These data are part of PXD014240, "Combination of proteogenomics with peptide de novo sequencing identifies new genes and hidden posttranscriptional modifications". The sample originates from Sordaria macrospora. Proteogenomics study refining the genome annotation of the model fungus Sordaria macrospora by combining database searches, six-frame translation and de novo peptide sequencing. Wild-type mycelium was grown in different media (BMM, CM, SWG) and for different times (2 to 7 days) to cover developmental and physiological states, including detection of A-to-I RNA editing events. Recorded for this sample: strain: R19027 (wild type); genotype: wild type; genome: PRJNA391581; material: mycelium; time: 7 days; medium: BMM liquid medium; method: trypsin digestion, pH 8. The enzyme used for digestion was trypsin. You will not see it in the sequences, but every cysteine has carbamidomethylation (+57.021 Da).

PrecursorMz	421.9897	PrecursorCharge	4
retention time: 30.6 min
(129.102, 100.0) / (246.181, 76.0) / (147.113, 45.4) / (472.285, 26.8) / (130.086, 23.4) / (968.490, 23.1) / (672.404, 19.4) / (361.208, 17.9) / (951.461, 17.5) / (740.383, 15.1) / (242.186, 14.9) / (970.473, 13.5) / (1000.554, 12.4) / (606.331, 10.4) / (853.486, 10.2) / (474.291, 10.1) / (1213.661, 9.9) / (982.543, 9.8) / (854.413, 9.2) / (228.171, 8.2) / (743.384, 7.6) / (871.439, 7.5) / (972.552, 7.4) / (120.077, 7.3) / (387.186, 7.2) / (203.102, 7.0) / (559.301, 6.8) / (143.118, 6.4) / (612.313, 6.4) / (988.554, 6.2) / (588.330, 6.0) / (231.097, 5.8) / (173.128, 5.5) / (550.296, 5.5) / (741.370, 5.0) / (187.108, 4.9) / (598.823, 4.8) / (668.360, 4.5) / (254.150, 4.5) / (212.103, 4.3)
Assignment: LKTEPQRFPNLDVK (near certain, 99%)
Mods: none; Chemical formula: C76H125N21O22; Monoisotopic mass: 1683.9308 Da; Error: -0.7 ppm; Backbone bonds with an ion: 10 of 13; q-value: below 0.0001; Observed mass: 1683.930 Da; Residues whose order the peaks leave open: L1-K2, T3-E4, P5-Q6
Ions assigned: 147.11 = y1 | 246.18 = y2 | 361.21 = y3 | 474.29 = y4 | 588.33 = y5 | 988.55 = y8 | 1213.66 = y10 | 242.19 = b2 | 853.49 = b7 | 1000.55 = b8 | 606.33 = b10++ | 129.10 = y1-H2O | 130.09 = y1-NH3 | 228.17 = y2-H2O | 668.36 = y6-NH3 | 550.30 = y9-NH3++ | 598.82 = y10-NH3++ | 982.54 = b8-H2O | 203.10 = int. TE-CO | 212.10 = int. PN | 231.10 = int. TE | 740.38 = int. PQRFPN